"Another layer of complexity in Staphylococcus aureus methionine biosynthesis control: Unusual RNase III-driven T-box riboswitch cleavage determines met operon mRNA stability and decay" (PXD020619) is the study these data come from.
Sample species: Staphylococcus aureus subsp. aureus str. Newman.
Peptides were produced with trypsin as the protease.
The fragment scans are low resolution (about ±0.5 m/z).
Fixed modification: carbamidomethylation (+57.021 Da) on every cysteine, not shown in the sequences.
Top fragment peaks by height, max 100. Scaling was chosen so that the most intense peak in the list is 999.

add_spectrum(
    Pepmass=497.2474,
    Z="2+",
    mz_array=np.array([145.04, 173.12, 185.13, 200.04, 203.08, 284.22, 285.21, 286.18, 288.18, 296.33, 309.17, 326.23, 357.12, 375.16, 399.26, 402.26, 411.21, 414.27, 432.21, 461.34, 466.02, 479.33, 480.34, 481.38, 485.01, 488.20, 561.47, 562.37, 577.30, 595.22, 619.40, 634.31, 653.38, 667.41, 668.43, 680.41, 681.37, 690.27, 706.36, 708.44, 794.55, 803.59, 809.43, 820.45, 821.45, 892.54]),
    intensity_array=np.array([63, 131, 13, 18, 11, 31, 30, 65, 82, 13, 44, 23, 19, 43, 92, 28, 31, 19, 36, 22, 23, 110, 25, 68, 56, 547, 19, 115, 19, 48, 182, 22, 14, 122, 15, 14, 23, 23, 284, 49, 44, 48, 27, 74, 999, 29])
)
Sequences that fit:
- TADSGYLTR[Label:13C(6)15N(4)] (0.99)
Molecular formula: C35[13C]6H66N8[15N]4O16; Theoretical neutral mass: 992.4802 Da; Precursor mass error: +0.0 ppm; Bond coverage: 8 of 8; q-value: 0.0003; Observed mass: 992.480 Da; Stretches of unproven order: none
What each peak is: 185.13 -> y1 +R[Label:13C(6)15N(4)], 286.18 -> y2 +T, 399.26 -> y3 +L, 562.37 -> y4 +Y, 619.40 -> y5 +G, 706.36 -> y6 +S, 821.45 -> y7 +D, 411.21 -> y7++, 892.54 -> y8 +A, 173.12 -> b2 +TA, 288.18 -> b3 +D, 375.16 -> b4 +S, 432.21 -> b5 +G, 595.22 -> b6 +Y, 708.44 -> b7 +L, 809.43 -> b8 +T, 357.12 -> b4-H2O, 577.30 -> b6-H2O, 690.27 -> b7-H2O, 145.04 -> a2, 488.20 -> parent-H2O++